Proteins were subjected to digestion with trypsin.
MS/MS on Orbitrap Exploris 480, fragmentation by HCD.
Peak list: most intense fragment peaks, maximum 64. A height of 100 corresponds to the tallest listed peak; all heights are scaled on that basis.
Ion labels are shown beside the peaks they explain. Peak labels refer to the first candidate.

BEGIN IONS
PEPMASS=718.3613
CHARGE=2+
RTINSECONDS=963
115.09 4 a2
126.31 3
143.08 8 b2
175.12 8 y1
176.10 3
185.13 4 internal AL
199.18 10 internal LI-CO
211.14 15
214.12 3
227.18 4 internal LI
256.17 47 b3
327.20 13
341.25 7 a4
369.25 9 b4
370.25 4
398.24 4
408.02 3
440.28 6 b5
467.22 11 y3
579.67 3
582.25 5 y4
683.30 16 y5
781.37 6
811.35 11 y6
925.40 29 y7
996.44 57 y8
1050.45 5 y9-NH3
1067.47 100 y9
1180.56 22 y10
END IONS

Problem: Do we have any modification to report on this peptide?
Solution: None to report.

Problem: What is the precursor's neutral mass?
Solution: Taking the proton mass 1.00728 off the m/z and then multiplying by 2 gives 1434.708 Da.

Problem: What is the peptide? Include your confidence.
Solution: AALIAANQTDYER [99%]

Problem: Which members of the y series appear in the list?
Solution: y1, y3, y4, y5, y6, y7, y8, y9 and y10.